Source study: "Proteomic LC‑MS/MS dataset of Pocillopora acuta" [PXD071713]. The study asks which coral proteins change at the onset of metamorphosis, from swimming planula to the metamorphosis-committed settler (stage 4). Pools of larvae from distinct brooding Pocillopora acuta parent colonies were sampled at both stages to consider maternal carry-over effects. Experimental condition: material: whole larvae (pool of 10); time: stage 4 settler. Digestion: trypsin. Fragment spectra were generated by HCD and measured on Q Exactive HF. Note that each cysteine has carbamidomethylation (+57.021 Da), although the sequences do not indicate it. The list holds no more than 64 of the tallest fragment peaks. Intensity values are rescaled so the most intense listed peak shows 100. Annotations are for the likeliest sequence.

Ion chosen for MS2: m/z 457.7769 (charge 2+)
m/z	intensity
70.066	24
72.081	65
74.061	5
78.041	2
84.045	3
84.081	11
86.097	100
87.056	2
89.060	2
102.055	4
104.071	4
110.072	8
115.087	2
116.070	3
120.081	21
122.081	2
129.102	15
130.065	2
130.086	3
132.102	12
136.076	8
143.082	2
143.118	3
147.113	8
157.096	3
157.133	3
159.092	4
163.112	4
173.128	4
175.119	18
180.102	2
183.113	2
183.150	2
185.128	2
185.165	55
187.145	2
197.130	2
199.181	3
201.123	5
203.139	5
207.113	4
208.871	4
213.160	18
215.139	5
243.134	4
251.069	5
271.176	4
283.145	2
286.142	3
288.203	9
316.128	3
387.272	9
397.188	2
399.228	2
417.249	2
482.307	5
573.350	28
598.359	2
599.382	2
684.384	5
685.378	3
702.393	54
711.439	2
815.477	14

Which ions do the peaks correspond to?
mz,ion
72.081,imm. V
84.045,imm. E-H2O
86.097,imm. L/I
102.055,imm. E
159.092,imm. W
175.119,y1
185.165,a2
213.160,b2
215.139,internal LE-CO
243.134,internal LE
271.176,y2-NH3
288.203,y2
316.128,internal EW
387.272,y3
573.350,y4
684.384,y5-H2O
702.393,y5
815.477,y6

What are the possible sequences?
VLEWVLR - 0.99

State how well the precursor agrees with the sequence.
With a calculated m/z of 457.7765, the error comes to +0.8 ppm.

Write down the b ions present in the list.
b2.